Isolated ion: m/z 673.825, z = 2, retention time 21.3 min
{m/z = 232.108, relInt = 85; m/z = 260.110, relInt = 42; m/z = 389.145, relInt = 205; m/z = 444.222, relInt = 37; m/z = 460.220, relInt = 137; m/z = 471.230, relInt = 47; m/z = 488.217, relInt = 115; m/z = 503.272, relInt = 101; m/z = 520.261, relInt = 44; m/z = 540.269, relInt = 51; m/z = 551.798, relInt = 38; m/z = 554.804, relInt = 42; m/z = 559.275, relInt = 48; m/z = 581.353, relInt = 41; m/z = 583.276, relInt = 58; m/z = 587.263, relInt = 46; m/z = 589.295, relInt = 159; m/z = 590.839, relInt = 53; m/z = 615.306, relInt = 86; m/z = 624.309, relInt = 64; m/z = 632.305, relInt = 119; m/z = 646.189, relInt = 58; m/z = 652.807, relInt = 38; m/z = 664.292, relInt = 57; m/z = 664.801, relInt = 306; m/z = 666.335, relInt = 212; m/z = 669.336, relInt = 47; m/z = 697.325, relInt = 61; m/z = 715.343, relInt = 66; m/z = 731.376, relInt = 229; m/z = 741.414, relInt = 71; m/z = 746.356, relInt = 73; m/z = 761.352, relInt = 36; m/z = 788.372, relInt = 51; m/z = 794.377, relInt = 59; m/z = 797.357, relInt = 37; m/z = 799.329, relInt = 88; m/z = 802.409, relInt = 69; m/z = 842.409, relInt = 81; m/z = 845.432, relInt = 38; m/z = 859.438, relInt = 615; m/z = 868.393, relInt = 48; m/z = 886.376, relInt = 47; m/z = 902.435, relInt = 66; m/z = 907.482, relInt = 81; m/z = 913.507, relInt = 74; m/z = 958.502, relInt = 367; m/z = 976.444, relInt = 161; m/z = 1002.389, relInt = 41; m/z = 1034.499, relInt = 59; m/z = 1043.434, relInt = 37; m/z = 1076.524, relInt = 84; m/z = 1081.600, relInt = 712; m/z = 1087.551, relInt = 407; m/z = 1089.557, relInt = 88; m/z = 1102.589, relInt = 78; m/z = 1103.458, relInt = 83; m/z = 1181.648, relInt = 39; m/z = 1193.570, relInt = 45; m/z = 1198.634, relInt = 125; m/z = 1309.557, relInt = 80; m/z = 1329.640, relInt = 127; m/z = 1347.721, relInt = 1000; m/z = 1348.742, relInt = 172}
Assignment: C(cam)VEVGAVNGWQK [near certain]
Molecular formula: C58H91N17O18S; Calculated monoisotopic mass: 1345.6449 Da; Share of listed intensity explained: 34%; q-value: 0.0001; Protein: Glucose-6-phosphate 1-epimerase (PDIGIT_LOCUS3579, A0A9W4U8V6); Residues: 290-301; Measured neutral mass: 1345.635 Da; Specificity: one end was not made by the enzyme; Residues the ladder does not order: C1-V2, N8-K12
Labelled peaks:
* 232.11 = a2+
* 260.11 = b2+
* 389.15 = b3+
* 444.22 = y3-NH3+
* 460.22 = a4+
* 488.22 = b4+
* 632.31 = y5+
* 697.33 = b7-H2O+
* 715.34 = b7+
* 731.38 = y6+
* 802.41 = y7+
* 842.41 = y8-NH3+
* 859.44 = y8+
* 868.39 = b9-H2O+
* 958.50 = y9+
* 1087.55 = y10+

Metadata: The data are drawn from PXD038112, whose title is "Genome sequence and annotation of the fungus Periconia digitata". Sample origin: Periconia digitata. The sample: strain: Y3 (CNCM I-4278); material: mycelium. Protease used: trypsin. Recorded on timsTOF Pro.